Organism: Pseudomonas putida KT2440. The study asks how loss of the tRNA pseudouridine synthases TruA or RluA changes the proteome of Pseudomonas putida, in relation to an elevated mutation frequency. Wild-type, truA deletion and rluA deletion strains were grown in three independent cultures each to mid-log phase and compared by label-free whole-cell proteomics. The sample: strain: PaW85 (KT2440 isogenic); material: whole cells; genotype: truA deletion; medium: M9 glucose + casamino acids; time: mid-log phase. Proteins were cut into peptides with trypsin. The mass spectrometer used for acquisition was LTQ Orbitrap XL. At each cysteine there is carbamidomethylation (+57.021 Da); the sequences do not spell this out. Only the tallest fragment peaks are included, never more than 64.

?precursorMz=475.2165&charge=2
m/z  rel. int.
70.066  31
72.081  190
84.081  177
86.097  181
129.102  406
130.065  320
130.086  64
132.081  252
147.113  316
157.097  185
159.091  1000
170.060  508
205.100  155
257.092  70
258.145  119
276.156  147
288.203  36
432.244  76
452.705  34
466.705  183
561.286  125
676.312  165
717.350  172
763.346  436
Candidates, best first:
- WSDEGVEK - 0.95
PTMs: none | Calculated mass: 948.4189 Da | Precursor mass error: -0.5 ppm | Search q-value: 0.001 | Protein's organism: Pseudomonas putida | Residues the ladder does not order: G5-V6
Marked peaks:
  72.081 Imm-V
  84.081 Imm-K-NH3
  129.102 y1-H2O
  130.086 y1-NH3
  147.113 y1
  157.097 int GV
  159.091 Imm-W
  258.145 y2-H2O
  276.156 y2
  432.244 y4
  466.705 precursor-NH3++
  561.286 y5
  676.312 y6
  763.346 y7